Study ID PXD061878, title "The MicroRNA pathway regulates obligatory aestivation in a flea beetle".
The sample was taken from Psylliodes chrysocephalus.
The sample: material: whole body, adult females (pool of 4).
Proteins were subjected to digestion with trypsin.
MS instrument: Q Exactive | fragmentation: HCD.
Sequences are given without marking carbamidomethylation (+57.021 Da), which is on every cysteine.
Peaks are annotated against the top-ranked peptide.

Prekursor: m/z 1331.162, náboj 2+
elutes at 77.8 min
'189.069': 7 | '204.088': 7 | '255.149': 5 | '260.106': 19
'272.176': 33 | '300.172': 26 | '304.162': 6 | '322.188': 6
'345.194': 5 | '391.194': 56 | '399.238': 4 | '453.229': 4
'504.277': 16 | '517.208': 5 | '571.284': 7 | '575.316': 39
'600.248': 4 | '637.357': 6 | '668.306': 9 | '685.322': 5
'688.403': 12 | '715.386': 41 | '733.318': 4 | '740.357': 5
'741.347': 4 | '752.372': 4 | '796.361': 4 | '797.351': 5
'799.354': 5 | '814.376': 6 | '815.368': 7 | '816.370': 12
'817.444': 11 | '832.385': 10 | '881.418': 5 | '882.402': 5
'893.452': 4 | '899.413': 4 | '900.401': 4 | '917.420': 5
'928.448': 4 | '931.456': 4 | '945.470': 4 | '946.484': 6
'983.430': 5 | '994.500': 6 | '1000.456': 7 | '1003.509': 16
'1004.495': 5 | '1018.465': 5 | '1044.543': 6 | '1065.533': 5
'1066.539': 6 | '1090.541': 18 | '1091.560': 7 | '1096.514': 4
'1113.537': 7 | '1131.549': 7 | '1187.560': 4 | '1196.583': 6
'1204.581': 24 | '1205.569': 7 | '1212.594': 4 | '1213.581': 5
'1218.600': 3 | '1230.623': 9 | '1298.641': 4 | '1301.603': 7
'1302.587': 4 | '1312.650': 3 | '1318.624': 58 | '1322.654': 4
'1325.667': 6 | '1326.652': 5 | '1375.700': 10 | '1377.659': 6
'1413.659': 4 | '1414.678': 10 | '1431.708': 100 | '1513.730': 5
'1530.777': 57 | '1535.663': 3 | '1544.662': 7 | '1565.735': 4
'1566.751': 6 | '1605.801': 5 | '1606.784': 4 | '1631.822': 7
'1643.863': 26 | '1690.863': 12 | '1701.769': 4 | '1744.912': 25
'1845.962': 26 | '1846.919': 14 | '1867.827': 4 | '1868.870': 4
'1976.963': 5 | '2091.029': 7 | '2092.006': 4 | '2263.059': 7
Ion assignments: 272.176: a2+, 300.172: b2+, 304.162: y2+, 391.194: y3+, 399.238: b3+, 504.277: y4+, 571.284: b5+, 575.316: y5+, 668.306: b6-NH3+, 685.322: b6+, 688.403: y6+, 799.354: b7-NH3+, 816.370: b7+, 817.444: y7+, 899.413: b8-H2O+, 900.401: b8-NH3+, 917.420: b8+, 946.484: y8+, 1000.456: b9-H2O+, 1003.509: y9+, 1018.465: b9+, 1090.541: y10+, 1113.537: b10-H2O+, 1131.549: b10+, 1187.560: y11-NH3+, 1204.581: y11+, 1212.594: b11-H2O+, 1213.581: b11-NH3+, 1230.623: b11+, 1301.603: y12-NH3+, 1318.624: y12+, 1322.654: precursor-NH3++, 1414.678: y13-NH3+, 1431.708: y13+, 1530.777: y14+, 1643.863: y15+, 1744.912: y16+, 1845.962: y17+, 2091.029: y19+
Match: WIVGDNMTTLVLNNSGEEIAISER
Assignment confidence: near certain
Other contenders: none close
PTMs: none; Calculated mass: 2660.3116 Da; Explained intensity: 64%; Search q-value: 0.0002; Neutral mass: 2660.309 Da; Order taken from the database: W1-I2, G4-D5, E23-R24